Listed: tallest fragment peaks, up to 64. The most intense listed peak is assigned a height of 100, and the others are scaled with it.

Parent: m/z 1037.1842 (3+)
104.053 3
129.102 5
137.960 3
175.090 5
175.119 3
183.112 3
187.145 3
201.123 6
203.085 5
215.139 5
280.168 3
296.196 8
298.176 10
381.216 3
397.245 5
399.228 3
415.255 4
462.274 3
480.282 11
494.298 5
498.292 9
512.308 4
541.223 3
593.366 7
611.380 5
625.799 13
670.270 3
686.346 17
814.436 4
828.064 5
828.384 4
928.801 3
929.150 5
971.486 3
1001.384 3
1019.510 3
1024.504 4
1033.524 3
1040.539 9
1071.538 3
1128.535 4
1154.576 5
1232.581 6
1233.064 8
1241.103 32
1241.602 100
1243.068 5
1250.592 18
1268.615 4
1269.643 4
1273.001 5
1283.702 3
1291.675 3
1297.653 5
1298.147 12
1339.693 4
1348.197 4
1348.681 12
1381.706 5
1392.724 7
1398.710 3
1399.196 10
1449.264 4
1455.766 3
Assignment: VTITTLPENAEEMAEVLNNPEKPEEGVR
Chance of being right: 90%
Next best: -
Mods: none | Chemical formula: C132H217N35O49S | Precursor error: +0.7 ppm | Explained intensity: 22% | Cleavages seen: 9 of 27 | Protein match: Glutamine--tRNA ligase (glnS, B2UNE7) | Residues: 353-380 | Species: Akkermansia muciniphila | Measured neutral mass: 3108.531 Da
Assigned peaks:
mz,ion
175.12,y1
686.35,y6
814.44,y7
1040.54,y9
1154.58,y10
1268.62,y11
1381.71,y12
201.12,b2
415.26,b4
1232.58,y22-NH3++
183.11,b2-H2O
296.20,b3-H2O
397.25,b4-H2O
498.29,b5-H2O
611.38,b6-H2O
541.22,internal PENAE
670.27,internal PENAEE
104.05,immonium M

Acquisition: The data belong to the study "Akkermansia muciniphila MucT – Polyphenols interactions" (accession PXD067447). Biological source: Akkermansia muciniphila ATCC BAA-835. Experimental condition: strain: MucT (ATCC BAA-835); material: cells; medium: basal medium; treatment: vehicle control; time: 21 h. Cleavage enzyme: trypsin. The measurements used Orbitrap Exploris 480 as the mass spectrometer and HCD for fragmentation.